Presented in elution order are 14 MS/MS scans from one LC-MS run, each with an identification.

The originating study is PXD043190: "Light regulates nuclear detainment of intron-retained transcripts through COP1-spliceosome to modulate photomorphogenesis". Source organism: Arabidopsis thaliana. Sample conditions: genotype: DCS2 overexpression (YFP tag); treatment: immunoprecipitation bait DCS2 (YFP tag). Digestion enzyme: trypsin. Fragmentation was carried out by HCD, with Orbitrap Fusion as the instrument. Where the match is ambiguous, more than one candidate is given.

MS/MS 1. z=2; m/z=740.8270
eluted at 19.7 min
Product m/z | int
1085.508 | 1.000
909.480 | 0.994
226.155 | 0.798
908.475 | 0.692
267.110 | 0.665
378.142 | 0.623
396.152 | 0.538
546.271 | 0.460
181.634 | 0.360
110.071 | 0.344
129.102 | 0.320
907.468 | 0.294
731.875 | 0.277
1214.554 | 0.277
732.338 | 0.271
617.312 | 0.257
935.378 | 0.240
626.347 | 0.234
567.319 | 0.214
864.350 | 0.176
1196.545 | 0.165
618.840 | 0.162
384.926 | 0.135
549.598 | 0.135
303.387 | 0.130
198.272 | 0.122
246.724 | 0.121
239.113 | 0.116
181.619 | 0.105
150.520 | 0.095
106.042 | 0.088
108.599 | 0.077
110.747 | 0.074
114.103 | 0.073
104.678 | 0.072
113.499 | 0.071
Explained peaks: 546.271 (y5) | 617.312 (y6) | 732.338 (y7) | 1085.508 (y12) | 1214.554 (y13) | 267.110 (b2) | 396.152 (b3) | 864.350 (b9) | 129.102 (y1-18) | 1196.545 (y13-18) | 378.142 (b3-18) | 239.113 (a2) | 110.071 (H immonium)
Suggested sequence: HEEPAGGADAPNGMK
Est. probability: 90%
Mass error: -1.2 ppm | Neutral mass: 1479.639 Da | Residues the ladder does not order: H1-E2, P4-A8, P11-K15

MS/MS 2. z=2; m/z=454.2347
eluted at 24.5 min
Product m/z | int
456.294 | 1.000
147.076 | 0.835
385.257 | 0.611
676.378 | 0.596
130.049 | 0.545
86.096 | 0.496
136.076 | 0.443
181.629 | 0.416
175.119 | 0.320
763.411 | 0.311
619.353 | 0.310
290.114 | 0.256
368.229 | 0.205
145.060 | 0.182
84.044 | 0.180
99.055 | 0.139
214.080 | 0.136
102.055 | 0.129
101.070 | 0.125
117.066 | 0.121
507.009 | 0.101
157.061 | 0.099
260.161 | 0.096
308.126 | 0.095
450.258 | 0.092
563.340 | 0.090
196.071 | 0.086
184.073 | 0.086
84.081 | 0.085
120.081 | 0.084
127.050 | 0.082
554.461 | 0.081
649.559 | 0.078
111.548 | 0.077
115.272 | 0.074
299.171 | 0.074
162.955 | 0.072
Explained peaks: 175.119 (y1) | 385.257 (y3) | 456.294 (y4) | 619.353 (y5) | 676.378 (y6) | 763.411 (y7) | 145.060 (b2) | 368.229 (y3-17) | 127.050 (b2-18) | 214.080 (b3-18) | 117.066 (a2) | 290.114 (int. SGY-18) | 308.126 (int. SGY) | 86.096 (L/I immonium) | 136.076 (Y immonium)
Suggested sequence: GSSGYAPIR
Est. probability: 99%
Mass error: -1.2 ppm | Neutral mass: 906.455 Da | Residues the ladder does not order: G1-S2, P7-I8

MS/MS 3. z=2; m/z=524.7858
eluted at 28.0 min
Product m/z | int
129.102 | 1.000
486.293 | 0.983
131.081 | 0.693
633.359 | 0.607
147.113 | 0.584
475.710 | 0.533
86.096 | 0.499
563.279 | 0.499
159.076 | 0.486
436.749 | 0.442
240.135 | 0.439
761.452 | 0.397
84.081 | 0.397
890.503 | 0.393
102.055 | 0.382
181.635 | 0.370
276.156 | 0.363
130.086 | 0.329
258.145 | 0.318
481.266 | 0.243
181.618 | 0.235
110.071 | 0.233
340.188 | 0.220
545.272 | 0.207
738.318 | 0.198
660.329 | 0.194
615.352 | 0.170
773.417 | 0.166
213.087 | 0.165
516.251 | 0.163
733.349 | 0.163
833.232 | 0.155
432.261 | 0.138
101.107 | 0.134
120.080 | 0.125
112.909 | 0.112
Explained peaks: 147.113 (y1) | 276.156 (y2) | 486.293 (y4) | 633.359 (y5) | 761.452 (y6) | 890.503 (y7) | 481.266 (y8^2) | 159.076 (b2) | 563.279 (b5) | 660.329 (b6) | 773.417 (b7) | 129.102 (y1-18) | 130.086 (y1-17) | 258.145 (y2-18) | 615.352 (y5-18) | 436.749 (y7-18^2) | 545.272 (b5-18) | 131.081 (a2) | 340.188 (int. PIE) | 84.081 (K-17 immonium) | 86.096 (L/I immonium) | 101.107 (K immonium) | 102.055 (E immonium) | 120.080 (F immonium)
Suggested sequence: SAEKFPIEK
Est. probability: 99%
Mass error: -2.9 ppm | Protein match: Protein CHLORORESPIRATORY REDUCTION 41, chloroplastic (CRR41, Q9C685) | Residues: 63-71 | Neutral mass: 1047.557 Da | Residues the ladder does not order: none

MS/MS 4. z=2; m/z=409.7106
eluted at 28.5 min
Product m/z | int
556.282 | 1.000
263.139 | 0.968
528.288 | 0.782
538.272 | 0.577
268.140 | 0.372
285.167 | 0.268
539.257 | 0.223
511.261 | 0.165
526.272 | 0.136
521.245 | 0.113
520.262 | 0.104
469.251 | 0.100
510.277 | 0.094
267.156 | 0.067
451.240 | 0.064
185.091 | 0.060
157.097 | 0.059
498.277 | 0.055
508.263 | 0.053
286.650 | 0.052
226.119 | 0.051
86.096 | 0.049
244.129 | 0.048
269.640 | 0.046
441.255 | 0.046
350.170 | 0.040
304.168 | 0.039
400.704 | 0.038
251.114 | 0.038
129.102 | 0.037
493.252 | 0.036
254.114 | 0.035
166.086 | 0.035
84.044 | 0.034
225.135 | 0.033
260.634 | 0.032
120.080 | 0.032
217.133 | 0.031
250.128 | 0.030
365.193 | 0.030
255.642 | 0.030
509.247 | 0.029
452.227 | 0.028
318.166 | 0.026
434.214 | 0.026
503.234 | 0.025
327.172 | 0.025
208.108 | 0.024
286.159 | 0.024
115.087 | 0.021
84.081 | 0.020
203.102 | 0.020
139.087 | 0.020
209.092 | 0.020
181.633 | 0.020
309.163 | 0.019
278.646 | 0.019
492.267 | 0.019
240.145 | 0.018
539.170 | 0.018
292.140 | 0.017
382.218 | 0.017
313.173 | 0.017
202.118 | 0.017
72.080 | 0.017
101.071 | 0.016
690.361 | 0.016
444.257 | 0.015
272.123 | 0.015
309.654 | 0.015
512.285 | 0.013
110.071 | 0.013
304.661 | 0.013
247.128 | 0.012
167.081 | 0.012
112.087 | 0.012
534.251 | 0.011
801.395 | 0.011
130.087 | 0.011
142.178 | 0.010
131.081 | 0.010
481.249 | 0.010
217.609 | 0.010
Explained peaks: 166.086 (y1) | 263.139 (y2) | 350.170 (y3) | 534.251 (y5) | 690.361 (y6) | 285.167 (b2) | 382.218 (b3) | 469.251 (b4) | 556.282 (b5) | 278.646 (b5^2) | 327.172 (b6^2) | 267.156 (b2-18) | 268.140 (b2-17) | 365.193 (b3-17) | 451.240 (b4-18) | 452.227 (b4-17) | 538.272 (b5-18) | 539.257 (b5-17) | 269.640 (b5-18^2) | 318.166 (b6-18^2) | 101.071 (a1) | 441.255 (a4) | 528.288 (a5) | 400.704 (p-18^2) | 157.097 (int. PS-28) | 167.081 (int. PS-18) | 185.091 (int. PS) | 254.114 (int. PSS-18) | 272.123 (int. PSS) | 84.044 (Q-17 immonium) | 112.087 (R-17 immonium) | 120.080 (F immonium)
Suggested sequence: QRPSSPF
Est. probability: 99%
Mass error: -2.0 ppm | Neutral mass: 817.407 Da | Residues the ladder does not order: none

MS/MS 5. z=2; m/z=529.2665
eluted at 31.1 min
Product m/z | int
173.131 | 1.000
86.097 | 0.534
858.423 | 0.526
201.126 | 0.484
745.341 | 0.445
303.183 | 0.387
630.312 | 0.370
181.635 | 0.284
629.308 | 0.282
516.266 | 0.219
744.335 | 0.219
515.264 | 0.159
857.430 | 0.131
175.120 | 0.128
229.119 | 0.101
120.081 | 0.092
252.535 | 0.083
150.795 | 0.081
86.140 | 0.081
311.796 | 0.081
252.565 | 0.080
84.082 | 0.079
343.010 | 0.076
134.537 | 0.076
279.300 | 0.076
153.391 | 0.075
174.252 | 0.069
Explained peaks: 175.120 (y1) | 303.183 (y2) | 515.264 (y4) | 629.308 (y5) | 744.335 (y6) | 857.430 (y7) | 201.126 (b2) | 173.131 (a2) | 86.097 (L/I immonium)
Suggested sequence: SIIDNPDQR
Est. probability: 99%
Mass error: -1.5 ppm | Neutral mass: 1056.518 Da | Residues the ladder does not order: S1-I2, P6-D7

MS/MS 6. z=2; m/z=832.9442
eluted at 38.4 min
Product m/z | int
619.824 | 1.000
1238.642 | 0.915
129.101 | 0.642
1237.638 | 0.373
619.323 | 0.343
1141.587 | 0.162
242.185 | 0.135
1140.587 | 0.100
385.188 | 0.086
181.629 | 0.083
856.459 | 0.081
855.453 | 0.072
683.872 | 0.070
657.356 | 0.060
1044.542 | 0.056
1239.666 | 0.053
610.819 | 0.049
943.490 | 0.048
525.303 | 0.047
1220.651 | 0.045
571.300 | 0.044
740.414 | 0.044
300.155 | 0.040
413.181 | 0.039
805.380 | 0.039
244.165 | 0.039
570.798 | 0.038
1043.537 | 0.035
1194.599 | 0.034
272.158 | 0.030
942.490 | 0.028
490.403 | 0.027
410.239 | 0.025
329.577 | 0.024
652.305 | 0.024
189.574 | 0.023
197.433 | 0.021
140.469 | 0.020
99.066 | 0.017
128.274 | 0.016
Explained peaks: 244.165 (y2) | 657.356 (y7) | 855.453 (y9) | 942.490 (y10) | 1043.537 (y11) | 1140.587 (y12) | 570.798 (y12^2) | 1237.638 (y13) | 619.323 (y13^2) | 300.155 (b3) | 525.303 (b5) | 129.101 (y1-18) | 410.239 (b4-18) | 272.158 (a3) | 571.300 (y12^2 M+1)
Suggested sequence: ADLKPPTSPTPASTGPK
Est. probability: 99%
Mass error: -2.6 ppm | Neutral mass: 1663.874 Da | Residues the ladder does not order: A1-L3, P9-T10, P11-G15, P16-K17

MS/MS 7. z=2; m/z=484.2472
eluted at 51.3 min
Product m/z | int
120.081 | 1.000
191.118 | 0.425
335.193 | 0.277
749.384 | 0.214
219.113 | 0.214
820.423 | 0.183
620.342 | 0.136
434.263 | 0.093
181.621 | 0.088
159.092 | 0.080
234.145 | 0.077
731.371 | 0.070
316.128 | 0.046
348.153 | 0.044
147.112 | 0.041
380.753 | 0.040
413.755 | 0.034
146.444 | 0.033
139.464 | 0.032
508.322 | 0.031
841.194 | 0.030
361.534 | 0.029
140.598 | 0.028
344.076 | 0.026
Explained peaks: 147.112 (y1) | 234.145 (y2) | 335.193 (y3) | 434.263 (y4) | 620.342 (y5) | 749.384 (y6) | 820.423 (y7) | 219.113 (b2) | 348.153 (b3) | 731.371 (y6-18) | 191.118 (a2) | 316.128 (int. EW) | 120.081 (F immonium) | 159.092 (W immonium)
Suggested sequence: FAEWVTSK
Est. probability: 99%
Mass error: -1.3 ppm | Neutral mass: 966.480 Da | Residues the ladder does not order: none

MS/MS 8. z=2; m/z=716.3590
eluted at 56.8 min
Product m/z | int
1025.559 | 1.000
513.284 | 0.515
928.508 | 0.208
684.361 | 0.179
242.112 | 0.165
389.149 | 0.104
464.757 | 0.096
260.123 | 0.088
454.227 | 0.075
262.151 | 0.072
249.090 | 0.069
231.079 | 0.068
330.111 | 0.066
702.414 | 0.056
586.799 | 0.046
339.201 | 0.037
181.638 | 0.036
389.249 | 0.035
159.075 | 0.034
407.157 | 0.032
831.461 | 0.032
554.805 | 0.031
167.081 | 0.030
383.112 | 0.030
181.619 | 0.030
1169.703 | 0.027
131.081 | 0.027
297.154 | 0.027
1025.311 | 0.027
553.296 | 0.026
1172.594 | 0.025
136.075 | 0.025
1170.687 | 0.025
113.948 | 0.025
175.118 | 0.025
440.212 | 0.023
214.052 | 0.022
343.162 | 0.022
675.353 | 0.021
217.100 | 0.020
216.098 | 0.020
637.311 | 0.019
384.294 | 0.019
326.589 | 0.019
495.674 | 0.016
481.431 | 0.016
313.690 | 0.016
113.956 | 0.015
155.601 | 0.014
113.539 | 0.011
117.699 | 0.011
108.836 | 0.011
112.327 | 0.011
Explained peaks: 175.118 (y1) | 389.249 (y3) | 702.414 (y6) | 831.461 (y7) | 928.508 (y8) | 464.757 (y8^2) | 1025.559 (y9) | 513.284 (y9^2) | 1172.594 (y10) | 586.799 (y10^2) | 159.075 (b2) | 260.123 (b3) | 407.157 (b4) | 554.805 (y10-64^2) | 242.112 (b3-18) | 343.162 (b4-64) | 389.149 (b4-18) | 440.212 (b5-64) | 131.081 (a2) | 684.361 (p-64^2) | 231.079 (int. TM[Oxidation]-18) | 249.090 (int. TM[Oxidation])
Suggested sequence: SATM[Oxidation]PPEALEITR
Est. probability: 99%
Mass error: -2.9 ppm | Neutral mass: 1430.703 Da | Residues the ladder does not order: S1-A2, A8-E10, I11-T12

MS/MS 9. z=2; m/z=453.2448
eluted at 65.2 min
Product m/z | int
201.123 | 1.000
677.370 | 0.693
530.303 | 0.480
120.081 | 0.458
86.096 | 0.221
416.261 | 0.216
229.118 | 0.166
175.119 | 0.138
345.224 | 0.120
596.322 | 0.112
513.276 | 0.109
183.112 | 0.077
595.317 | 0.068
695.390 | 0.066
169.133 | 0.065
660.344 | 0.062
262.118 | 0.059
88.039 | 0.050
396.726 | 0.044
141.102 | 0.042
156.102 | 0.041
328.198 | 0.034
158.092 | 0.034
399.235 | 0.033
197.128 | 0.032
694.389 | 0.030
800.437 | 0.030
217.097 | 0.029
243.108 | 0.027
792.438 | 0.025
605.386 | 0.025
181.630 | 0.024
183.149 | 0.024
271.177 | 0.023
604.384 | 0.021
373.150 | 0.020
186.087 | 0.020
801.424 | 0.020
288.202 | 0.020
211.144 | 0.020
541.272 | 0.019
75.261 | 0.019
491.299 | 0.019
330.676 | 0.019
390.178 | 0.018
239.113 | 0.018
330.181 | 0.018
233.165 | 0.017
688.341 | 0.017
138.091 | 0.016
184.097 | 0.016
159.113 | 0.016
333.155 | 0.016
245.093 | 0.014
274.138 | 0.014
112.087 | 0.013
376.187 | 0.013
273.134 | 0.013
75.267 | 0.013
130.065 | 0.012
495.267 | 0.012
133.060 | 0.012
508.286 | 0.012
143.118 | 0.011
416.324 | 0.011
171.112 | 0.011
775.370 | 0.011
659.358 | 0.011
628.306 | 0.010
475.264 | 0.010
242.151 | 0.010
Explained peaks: 175.119 (y1) | 288.202 (y2) | 416.261 (y3) | 530.303 (y4) | 677.370 (y5) | 229.118 (b2) | 376.187 (b3) | 158.092 (y1-17) | 271.177 (y2-17) | 399.235 (y3-17) | 513.276 (y4-17) | 660.344 (y5-17) | 330.676 (y5-17^2) | 88.039 (a1) | 201.123 (a2) | 242.151 (int. QL) | 243.108 (int. NQ) | 262.118 (int. FN) | 390.178 (int. FNQ) | 86.096 (L/I immonium) | 112.087 (R-17 immonium) | 120.081 (F immonium)
Suggested sequence: DLFNQLR
Est. probability: 98%
Mass error: -1.8 ppm | Neutral mass: 904.475 Da | Residues the ladder does not order: D1-L2

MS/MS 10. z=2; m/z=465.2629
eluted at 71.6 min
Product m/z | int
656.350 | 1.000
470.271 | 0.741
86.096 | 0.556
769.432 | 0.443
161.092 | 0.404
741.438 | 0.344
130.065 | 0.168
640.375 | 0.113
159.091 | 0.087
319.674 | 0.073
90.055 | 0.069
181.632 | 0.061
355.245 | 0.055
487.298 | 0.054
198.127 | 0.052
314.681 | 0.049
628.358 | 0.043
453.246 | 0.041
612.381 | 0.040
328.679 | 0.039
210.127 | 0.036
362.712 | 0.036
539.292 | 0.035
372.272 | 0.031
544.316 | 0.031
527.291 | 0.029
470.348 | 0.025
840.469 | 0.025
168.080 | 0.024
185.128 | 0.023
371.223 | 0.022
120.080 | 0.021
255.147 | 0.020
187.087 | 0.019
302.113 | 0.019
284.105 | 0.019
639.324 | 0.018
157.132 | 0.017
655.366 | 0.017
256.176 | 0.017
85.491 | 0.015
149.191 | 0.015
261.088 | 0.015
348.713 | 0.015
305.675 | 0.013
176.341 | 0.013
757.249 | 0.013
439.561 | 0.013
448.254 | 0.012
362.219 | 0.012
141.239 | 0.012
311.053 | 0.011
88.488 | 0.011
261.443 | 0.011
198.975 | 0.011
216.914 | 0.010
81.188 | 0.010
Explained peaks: 90.055 (y1) | 161.092 (y2) | 256.176 (b2) | 355.245 (b3) | 470.271 (b4) | 656.350 (b5) | 328.679 (b5^2) | 769.432 (b6) | 840.469 (b7) | 453.246 (b4-17) | 639.324 (b5-17) | 319.674 (b5-18^2) | 628.358 (a5) | 741.438 (a6) | 157.132 (int. LA-28) | 185.128 (int. LA) | 302.113 (int. DW) | 86.096 (L/I immonium) | 159.091 (W immonium)
Suggested sequence: RVVDWLAA
Est. probability: 99%
Mass error: -1.9 ppm | Neutral mass: 928.511 Da | Residues the ladder does not order: R1-V2

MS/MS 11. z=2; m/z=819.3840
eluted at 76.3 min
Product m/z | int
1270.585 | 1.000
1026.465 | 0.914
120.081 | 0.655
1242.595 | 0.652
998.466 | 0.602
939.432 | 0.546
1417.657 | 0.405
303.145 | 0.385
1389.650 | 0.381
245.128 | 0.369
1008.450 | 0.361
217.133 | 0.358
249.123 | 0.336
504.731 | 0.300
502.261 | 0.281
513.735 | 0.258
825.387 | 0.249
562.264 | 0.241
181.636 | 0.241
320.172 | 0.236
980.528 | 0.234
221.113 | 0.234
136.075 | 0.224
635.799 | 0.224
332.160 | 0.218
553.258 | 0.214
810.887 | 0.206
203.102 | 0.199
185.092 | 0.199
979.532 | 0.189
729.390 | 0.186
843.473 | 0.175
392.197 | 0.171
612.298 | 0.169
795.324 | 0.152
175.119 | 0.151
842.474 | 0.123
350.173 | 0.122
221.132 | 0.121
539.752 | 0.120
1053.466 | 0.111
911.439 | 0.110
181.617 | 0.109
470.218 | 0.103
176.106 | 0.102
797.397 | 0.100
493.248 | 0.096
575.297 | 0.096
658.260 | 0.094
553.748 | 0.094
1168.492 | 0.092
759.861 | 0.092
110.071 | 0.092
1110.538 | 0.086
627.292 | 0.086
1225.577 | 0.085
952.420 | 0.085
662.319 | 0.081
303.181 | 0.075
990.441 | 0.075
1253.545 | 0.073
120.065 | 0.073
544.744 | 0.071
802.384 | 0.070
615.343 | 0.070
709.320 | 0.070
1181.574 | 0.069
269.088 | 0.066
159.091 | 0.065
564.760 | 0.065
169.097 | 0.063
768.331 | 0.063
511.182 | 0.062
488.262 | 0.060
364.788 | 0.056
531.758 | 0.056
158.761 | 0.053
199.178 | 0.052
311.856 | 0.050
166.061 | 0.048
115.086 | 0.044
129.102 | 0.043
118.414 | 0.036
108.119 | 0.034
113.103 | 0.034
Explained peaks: 120.065 (y1) | 221.113 (y2) | 612.298 (y5) | 320.172 (b2) | 488.262 (b4) | 575.297 (b5) | 662.319 (b6) | 825.387 (b7) | 939.432 (b8) | 470.218 (b8^2) | 1026.465 (b9) | 513.735 (b9^2) | 562.264 (b10^2) | 1270.585 (b11) | 635.799 (b11^2) | 1417.657 (b12) | 709.320 (b12^2) | 759.861 (b13^2) | 203.102 (y2-18) | 350.173 (y3-18) | 303.145 (b2-17) | 1008.450 (b9-18) | 504.731 (b9-18^2) | 553.258 (b10-18^2) | 553.748 (b10-17^2) | 1253.545 (b11-17) | 627.292 (b11-17^2) | 797.397 (a7) | 911.439 (a8) | 998.466 (a9) | 1242.595 (a11) | 1389.650 (a12) | 169.097 (int. PA) | 185.092 (int. SP) | 217.133 (int. PF-28) | 245.128 (int. PF) | 249.123 (int. FT) | 332.160 (int. SPF) | 392.197 (int. PFF) | 493.248 (int. PFFT) | 120.081 (F immonium) | 136.075 (Y immonium)
Suggested sequence: YRPASSYNSPFFTT
Est. probability: 99%
Mass error: +0.8 ppm | Neutral mass: 1636.753 Da | Residues the ladder does not order: Y1-R2, P3-A4

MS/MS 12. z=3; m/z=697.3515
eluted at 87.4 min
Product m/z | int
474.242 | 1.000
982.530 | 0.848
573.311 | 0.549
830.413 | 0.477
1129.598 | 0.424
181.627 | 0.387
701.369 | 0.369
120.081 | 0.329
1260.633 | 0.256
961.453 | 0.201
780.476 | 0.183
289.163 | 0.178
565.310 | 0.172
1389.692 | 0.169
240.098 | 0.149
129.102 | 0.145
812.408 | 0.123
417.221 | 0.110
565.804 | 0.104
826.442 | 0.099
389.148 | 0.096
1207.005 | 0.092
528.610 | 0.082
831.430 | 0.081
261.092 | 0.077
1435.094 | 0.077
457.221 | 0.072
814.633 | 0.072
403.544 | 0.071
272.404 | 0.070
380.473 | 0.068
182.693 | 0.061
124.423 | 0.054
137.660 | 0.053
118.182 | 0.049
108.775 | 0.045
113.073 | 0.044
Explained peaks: 289.163 (y3) | 417.221 (y4) | 474.242 (y5) | 573.311 (y6) | 701.369 (y7) | 830.413 (y8) | 961.453 (y9) | 780.476 (b8) | 982.530 (b10) | 1129.598 (b11) | 565.310 (b11^2) | 1260.633 (b12) | 1389.692 (b13) | 457.221 (y5-17) | 812.408 (y8-18) | 129.102 (a2) | 261.092 (int. ME) | 389.148 (int. MEQ) | 120.081 (F immonium)
Suggested sequence: GVGTRPVISDFMEQVGQGGR
Est. probability: 90%
Mass error: -2.3 ppm | Neutral mass: 2089.033 Da | Residues the ladder does not order: G1-I8, S9-D10, G18-R20

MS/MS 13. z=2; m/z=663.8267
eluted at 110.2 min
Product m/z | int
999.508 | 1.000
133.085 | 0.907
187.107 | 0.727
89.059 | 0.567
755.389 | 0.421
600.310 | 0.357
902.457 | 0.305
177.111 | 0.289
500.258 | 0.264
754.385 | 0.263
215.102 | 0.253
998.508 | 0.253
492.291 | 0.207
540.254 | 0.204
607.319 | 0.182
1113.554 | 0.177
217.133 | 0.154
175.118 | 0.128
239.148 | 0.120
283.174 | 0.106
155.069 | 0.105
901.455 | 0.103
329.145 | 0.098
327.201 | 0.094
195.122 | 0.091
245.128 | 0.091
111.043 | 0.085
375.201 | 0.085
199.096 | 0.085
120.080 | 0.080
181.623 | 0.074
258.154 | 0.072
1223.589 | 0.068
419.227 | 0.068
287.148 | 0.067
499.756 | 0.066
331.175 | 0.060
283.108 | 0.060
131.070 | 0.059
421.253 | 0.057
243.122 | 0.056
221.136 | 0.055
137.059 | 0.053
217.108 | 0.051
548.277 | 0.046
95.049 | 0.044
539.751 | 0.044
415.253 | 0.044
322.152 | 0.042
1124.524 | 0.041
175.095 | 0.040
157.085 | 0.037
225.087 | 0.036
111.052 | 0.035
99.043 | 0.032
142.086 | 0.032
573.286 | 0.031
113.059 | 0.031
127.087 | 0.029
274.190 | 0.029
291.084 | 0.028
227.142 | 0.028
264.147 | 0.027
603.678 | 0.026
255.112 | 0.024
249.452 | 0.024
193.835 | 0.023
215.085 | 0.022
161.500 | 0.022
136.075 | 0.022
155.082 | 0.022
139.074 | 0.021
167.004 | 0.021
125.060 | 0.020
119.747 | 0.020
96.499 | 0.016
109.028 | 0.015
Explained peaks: 175.118 (y1) | 274.190 (y2) | 421.253 (y3) | 492.291 (y4) | 607.319 (y5) | 754.385 (y6) | 901.455 (y7) | 998.508 (y8) | 499.756 (y8^2) | 215.102 (b2) | 329.145 (b3) | 187.107 (a2) | 120.080 (F immonium)
Suggested sequence: DVNPFFDAFVR
Est. probability: 99%
Mass error: -1.2 ppm | Neutral mass: 1325.639 Da | Residues the ladder does not order: D1-V2

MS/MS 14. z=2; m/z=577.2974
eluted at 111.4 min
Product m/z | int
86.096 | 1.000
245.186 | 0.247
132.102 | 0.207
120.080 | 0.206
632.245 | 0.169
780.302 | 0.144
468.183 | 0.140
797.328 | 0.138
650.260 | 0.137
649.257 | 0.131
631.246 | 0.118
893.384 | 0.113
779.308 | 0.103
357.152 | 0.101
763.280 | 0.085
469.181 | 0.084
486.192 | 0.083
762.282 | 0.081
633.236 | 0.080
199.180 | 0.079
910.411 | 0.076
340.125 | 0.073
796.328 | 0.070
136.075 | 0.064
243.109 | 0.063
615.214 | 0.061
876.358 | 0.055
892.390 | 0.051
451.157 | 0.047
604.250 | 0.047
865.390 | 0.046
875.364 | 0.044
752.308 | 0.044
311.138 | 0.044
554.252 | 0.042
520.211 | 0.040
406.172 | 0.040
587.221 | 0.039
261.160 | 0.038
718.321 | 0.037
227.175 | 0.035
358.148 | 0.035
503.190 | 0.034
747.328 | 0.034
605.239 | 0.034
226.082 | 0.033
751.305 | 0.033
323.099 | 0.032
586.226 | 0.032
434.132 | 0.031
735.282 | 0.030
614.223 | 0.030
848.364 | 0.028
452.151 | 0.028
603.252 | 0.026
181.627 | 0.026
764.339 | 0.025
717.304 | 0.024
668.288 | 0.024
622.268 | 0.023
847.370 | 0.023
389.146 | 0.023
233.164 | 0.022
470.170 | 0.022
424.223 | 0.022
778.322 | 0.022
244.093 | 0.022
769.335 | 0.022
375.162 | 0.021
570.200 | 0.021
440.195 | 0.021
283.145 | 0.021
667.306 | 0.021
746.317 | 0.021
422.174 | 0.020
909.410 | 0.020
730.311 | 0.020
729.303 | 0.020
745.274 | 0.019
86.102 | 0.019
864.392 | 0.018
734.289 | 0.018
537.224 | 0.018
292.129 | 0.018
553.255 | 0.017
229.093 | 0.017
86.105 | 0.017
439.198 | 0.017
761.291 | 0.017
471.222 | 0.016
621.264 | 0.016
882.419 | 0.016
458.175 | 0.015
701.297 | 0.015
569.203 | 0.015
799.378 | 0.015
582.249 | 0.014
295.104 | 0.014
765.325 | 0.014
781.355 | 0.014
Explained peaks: 132.102 (y1) | 245.186 (y2) | 244.093 (b2) | 486.192 (b4) | 649.257 (b5) | 796.328 (b6) | 909.410 (b7) | 227.175 (y2-18) | 226.082 (b2-18) | 340.125 (b3-18) | 468.183 (b4-18) | 631.246 (b5-18) | 778.322 (b6-18) | 892.390 (b7-17) | 621.264 (a5) | 229.093 (int. NN) | 233.164 (int. FL-28) | 243.109 (int. NQ) | 261.160 (int. FL) | 283.145 (int. YF-28) | 292.129 (int. QY) | 311.138 (int. YF) | 357.152 (int. NNQ) | 406.172 (int. NQY) | 424.223 (int. YFL) | 439.198 (int. QYF) | 520.211 (int. NNQY) | 86.096 (L/I immonium) | 120.080 (F immonium) | 136.075 (Y immonium)
Suggested sequence: ENNQYFLIL
Est. probability: 99%
Mass error: -1.1 ppm | Protein match: Small ribosomal subunit protein uS8c (rps8, P56801) | Residues: 53-61 | Neutral mass: 1152.580 Da | Residues the ladder does not order: E1-N2, N3-Q4